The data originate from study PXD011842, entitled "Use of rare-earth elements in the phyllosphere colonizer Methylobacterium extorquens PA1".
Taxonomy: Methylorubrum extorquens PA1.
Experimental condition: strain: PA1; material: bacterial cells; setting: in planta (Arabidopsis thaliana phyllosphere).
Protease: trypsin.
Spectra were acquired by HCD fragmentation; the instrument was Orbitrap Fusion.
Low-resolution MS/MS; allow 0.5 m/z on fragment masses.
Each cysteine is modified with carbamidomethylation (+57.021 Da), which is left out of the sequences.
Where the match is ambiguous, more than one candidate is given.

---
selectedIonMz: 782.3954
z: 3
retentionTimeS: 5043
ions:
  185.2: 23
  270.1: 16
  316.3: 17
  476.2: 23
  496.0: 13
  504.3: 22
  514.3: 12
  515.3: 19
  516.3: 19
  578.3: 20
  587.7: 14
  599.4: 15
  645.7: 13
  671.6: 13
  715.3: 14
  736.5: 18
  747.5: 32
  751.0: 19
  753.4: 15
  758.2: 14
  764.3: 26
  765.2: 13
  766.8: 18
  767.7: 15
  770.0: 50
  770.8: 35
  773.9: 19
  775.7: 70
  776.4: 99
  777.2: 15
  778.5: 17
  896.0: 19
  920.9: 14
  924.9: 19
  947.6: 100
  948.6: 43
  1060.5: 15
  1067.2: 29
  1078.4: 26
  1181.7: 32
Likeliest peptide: LVGLDGFSEVFPHQLSGGMAQR
Certainty: 90%
Precursor mass error: +0.4 ppm
Matched intensity: 46%
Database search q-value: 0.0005
Assignments: 947.6 is y9, 1181.7 is y11, 896.0 is y16^2, 924.9 is y17^2, 1067.2 is y20^2, 270.1 is b3, 764.3 is b14^2, 920.9 is b18^2, 770.0 is y14-18^2, 185.2 is a2, 776.4 is precursor-18^3, 948.6 is y9+i